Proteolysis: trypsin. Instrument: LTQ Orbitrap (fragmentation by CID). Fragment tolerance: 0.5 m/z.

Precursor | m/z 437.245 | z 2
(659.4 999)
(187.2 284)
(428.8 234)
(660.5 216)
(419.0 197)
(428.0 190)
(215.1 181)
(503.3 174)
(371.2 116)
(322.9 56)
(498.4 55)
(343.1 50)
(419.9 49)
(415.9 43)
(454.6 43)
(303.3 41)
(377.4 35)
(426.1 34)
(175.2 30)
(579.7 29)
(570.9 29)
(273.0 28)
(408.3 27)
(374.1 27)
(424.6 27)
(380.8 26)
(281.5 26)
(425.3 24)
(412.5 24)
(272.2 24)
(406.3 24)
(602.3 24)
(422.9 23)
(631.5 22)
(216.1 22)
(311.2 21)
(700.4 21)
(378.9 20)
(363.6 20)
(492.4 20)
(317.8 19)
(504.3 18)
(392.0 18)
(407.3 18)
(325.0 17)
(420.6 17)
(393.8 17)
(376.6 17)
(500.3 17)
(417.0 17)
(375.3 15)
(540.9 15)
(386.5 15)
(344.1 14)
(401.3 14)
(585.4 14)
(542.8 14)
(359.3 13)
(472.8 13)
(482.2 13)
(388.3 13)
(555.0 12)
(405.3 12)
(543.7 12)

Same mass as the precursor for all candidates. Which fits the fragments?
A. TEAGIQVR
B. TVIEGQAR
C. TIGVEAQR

TIGVEAQR (C).

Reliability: 99%
Matched peaks: {"175.2": "y1", "187.2": "a2", "215.1": "b2", "272.2": "b3", "303.3": "y2", "371.2": "b4", "374.1": "y3", "428.0": "precursor-H2O^2", "503.3": "y4", "504.3": "y4 M+1", "602.3": "y5", "659.4": "y6", "660.5": "y6 M+1"}